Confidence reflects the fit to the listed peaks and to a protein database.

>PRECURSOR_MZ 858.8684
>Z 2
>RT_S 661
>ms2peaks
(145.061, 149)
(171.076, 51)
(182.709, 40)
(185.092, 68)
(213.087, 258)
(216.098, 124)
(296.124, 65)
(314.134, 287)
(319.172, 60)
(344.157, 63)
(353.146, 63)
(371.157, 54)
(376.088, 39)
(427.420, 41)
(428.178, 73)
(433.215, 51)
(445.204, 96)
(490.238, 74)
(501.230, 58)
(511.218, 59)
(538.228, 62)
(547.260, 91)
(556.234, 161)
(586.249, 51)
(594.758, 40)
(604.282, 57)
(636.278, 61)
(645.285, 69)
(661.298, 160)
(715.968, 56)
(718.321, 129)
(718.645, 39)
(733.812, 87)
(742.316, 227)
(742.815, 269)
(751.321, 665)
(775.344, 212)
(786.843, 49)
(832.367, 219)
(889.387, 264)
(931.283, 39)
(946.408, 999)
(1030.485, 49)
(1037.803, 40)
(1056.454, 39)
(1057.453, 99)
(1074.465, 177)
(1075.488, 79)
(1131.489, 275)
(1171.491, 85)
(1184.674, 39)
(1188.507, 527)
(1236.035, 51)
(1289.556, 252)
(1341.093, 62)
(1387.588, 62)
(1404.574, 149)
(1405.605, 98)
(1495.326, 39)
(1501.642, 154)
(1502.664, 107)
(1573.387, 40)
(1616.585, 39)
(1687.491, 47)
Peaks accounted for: y3 = 319.172, y5 = 433.215, y6 = 490.238, y7 = 547.260, y8 = 604.282, y9 = 661.298, y10 = 718.321, y11 = 775.344, y12 = 832.367, y13 = 889.387, y13^2 = 445.204, y14 = 946.408, y15 = 1074.465, y16 = 1131.489, y17 = 1188.507, y17^2 = 594.758, y18 = 1289.556, y18^2 = 645.285, y19 = 1404.574, y20 = 1501.642, y20^2 = 751.321, y21^2 = 786.843, b2 = 145.061, b3 = 216.098, b5 = 428.178, b7 = 586.249, y15-17 = 1057.453, y17-17 = 1171.491, y18-18^2 = 636.278, y20-18^2 = 742.316, y20-17^2 = 742.815, b6-18 = 511.218, internal-PD-28 = 185.092, internal-PD = 213.087, internal-PDT-18 = 296.124, internal-PDT = 314.134, internal-TGGQ = 344.157, internal-PDTG = 371.157, internal-PDTGGQ = 556.234
Assignment: SGAPDTGGQGGGGGGGGGGGSGR (prob. 99%)
Mods: none
Calculated mass: 1715.7208 Da
Mass error: +0.9 ppm
Order not shown by the fragments: S1-G2, S21-R23

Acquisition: Sample organism: Homo sapiens. Recorded for this sample: clinical group: histologically normal; time: adult; material: monocytes; extract: basic reversed-phase peptide fractionation; method: basic reversed-phase fractionation, LTQ Orbitrap Elite; fraction: 16. Method used for fragmentation: HCD.